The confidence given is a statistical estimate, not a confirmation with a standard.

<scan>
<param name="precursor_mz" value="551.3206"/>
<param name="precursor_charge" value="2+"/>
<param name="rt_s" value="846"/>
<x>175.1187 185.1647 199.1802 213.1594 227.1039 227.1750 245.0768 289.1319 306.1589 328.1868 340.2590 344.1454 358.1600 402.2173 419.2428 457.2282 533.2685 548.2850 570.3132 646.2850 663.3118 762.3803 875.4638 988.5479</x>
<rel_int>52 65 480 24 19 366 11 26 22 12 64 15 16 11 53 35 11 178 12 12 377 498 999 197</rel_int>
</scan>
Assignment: IILDELVMR (90%); IILDEVLMR (10%)
Share of listed intensity explained: 80%
Cleavages seen: 5 of 8
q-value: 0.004
Measured neutral mass: 1100.627 Da
Residues the ladder does not order: D4-V7
Peak identities, taking the likeliest candidate:
175.1187: y1
185.1647: LV-CO internal
199.1802: a2
213.1594: LV internal
227.1750: b2
245.0768: DE internal
289.1319: y2-NH3
306.1589: y2
340.2590: b3
358.1600: LDE internal
457.2282: DELV internal
762.3803: y6
875.4638: y7
988.5479: y8

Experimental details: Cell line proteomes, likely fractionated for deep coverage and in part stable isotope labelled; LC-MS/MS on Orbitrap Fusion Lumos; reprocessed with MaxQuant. Enzymatic digestion was performed using trypsin. Instrument: Orbitrap Fusion Lumos.